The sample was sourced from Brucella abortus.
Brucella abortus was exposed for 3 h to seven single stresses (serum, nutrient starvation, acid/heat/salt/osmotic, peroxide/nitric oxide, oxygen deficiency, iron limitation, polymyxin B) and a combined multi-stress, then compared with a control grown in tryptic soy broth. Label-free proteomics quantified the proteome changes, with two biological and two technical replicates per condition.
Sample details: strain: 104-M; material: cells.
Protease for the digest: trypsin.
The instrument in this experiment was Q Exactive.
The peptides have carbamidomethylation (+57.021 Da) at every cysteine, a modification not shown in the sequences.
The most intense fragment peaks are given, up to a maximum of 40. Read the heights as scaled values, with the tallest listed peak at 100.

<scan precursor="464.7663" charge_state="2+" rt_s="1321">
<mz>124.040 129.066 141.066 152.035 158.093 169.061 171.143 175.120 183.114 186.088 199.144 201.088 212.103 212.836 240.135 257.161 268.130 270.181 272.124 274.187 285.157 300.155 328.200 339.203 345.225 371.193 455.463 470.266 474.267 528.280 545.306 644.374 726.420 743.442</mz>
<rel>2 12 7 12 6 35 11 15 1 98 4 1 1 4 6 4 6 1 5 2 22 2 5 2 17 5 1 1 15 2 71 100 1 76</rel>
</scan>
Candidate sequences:
- GQVVAEAVR, probability 99%
Modifications: none
Elemental formula: C39H69N13O13
Monoisotopic mass: 927.5138 Da
Precursor mass error: +4.6 ppm
Explained intensity: 89%
Protein match: DUF883 domain-containing protein (BruAb1_1188, Q57CV8)
Location: 64-72
Order not fixed by the main ion series: G1-Q2
Fragment matches:
- a2+, 158.093
- b2-NH3+, 169.061
- y1+, 175.120
- b2+, 186.088
- internal-VV, 199.144
- internal-AE, 201.088
- a3+, 257.161
- b3-NH3+, 268.130
- internal-VVA, 270.181
- internal-AEA, 272.124
- y2+, 274.187
- b3+, 285.157
- internal-VAE, 300.155
- y3-NH3+, 328.200
- y3+, 345.225
- internal-VAEA, 371.193
- y4+, 474.267
- y5-NH3+, 528.280
- y5+, 545.306
- y6+, 644.374
- y7-NH3+, 726.420
- y7+, 743.442